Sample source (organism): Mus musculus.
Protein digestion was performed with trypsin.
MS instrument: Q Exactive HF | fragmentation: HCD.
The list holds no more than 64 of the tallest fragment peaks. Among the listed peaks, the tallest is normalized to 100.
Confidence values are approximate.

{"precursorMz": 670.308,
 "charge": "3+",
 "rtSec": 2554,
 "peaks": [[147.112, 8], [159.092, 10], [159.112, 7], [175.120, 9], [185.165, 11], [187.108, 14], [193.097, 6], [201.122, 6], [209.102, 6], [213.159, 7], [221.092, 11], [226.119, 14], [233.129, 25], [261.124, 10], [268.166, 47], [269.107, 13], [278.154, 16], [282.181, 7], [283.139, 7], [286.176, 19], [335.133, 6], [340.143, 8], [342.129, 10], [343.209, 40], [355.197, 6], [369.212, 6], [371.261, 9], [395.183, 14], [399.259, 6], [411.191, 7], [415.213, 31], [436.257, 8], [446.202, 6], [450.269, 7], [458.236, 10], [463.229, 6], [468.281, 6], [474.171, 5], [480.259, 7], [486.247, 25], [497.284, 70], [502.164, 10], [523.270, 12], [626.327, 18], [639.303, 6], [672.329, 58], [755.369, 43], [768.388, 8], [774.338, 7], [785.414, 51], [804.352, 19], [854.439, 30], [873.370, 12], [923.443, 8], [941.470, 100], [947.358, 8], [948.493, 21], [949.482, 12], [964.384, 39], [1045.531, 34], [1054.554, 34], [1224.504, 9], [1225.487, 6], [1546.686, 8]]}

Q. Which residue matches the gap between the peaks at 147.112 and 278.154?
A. The two peaks differ by 131.042; this matches methionine (M), residue mass 131.040.

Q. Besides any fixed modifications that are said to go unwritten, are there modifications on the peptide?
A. Yes - carbamidomethylation on C8.

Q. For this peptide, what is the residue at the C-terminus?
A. Lysine, symbol K.

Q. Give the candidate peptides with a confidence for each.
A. YGNKPEDC(+57.02)PYLWAHMK
Reliability: secure, 99%

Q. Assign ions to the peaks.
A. y1 = 147.112, immonium W = 159.092, a2 = 193.097, b2 = 221.092, y2-NH3 = 261.124, y2 = 278.154, b3 = 335.133, int(AHM) = 340.143, int(PED) = 342.129, int(KPE) = 355.197, int(WAH) = 395.183, y3 = 415.213, b4-NH3 = 446.202, b4 = 463.229, y4 = 486.247, int(PEDC(+57.02)) = 502.164, y8++ = 523.270, y5 = 672.329, y6-NH3 = 768.388, y6 = 785.414, b7 = 804.352, b8-NH3 = 947.358, b8 = 964.384, y8 = 1045.531, b10 = 1224.504, y12 = 1546.686
Probable co-eluting peptide: VSVISVEEPPQR, 2+, precursor 670.37. Ions: y1 = 175.120, b2 = 187.108, b3 = 286.176, b4 = 399.259, y4 = 497.284, y5 = 626.327, y6 = 755.369, y7 = 854.439, y8 = 941.470, y9 = 1054.554